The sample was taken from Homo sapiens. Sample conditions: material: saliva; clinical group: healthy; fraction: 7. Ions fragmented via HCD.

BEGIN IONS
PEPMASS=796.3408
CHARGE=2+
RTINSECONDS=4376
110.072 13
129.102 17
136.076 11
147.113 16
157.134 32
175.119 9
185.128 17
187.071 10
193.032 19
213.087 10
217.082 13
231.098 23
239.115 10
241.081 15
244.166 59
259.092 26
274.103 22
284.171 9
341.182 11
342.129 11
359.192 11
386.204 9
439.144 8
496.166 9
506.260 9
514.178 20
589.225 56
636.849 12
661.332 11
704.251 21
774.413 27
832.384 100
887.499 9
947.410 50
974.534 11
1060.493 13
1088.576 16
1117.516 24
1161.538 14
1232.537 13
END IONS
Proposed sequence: EETDGLDPNDFDPK [0.99]
Modified residues: none; Monoisotopic mass: 1590.6686 Da; Precursor error: -1.0 ppm; Matched intensity: 65%; Bond coverage: 10 of 13; Protein's organism: Homo sapiens; Neutral mass: 1590.667 Da
Labelled peaks: 129.10 y1-H2O; 147.11 y1; 213.09 DP internal; 217.08 TD internal; 231.10 a2; 241.08 b2-H2O; 244.17 y2; 259.09 b2; 274.10 TDG internal; 341.18 y3-H2O; 342.13 b3-H2O; 359.19 y3; 506.26 y4; 514.18 b5-H2O; 589.23 PNDFD internal; 832.38 y7; 947.41 y8; 1060.49 y9; 1117.52 y10; 1232.54 y11